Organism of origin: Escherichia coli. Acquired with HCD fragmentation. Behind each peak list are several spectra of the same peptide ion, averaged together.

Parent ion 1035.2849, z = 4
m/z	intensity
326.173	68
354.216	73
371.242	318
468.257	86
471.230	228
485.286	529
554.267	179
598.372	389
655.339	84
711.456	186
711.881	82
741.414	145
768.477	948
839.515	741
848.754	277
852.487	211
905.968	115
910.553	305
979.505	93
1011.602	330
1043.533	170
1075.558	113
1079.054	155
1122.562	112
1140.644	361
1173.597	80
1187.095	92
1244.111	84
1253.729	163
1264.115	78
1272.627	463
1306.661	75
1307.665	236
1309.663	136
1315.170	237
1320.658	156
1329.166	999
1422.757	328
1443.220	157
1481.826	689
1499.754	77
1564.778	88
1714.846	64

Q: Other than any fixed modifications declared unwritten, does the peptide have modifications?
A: No, nothing to report.

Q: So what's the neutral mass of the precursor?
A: In daltons, 4137.110, from (m/z − 1.00728) × 4.

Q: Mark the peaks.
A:
y(3)+ +PVR 371.242
y(4)+ +N 485.286
y(5)+ +L 598.372
y(6)+ +L 711.456
y(7)+ +G 768.477
y(8)+ +A 839.515
y(9)+ +A 910.553
y(10)+ +T 1011.602
y(11)+ +E 1140.644
y(12)+ +I 1253.729
y(14)+ +PM 1481.826
y(14)++ 741.414
b(9)+ 1075.558
b(11)+ +PH 1309.663
b(11)++ 655.339
b(12)+ +L 1422.757
b(12)++ 711.881
b(15)++ +PYQ 905.968
b(16)++ +F 979.505
b(17)++ +Q 1043.533
b(18)++ +A 1079.054
b(19)++ +S 1122.562
b(20)++ +E 1187.095
b(21)++ +N 1244.111
b(22)++ +G 1272.627
b(22)+++ 848.754
b(23)++ +L 1329.166
b(25)++ +PM 1443.220
b(26)++ +I 1499.754
y(3)-NH3+ 354.216
y(4)-NH3+ 468.257
b(22)-NH3++ 1264.115
b(23)-NH3++ 1320.658
int(PMIE) 471.230

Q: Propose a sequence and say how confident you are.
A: SLADIQQRYPHLPYQFQASENGLPMIETAAGLLNPVR, 0.99

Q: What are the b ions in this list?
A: b9, b11, b12, b15, b16, b17, b18, b19, b20, b21, b22, b23, b25 and b26.

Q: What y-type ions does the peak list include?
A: y3, y4, y5, y6, y7, y8, y9, y10, y11, y12 and y14.

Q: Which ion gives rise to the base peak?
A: The m/z 1329.166 peak is b(23)++, meaning the first 23 residues (SLADIQQRYPHLPYQFQASENGL), charge 2+.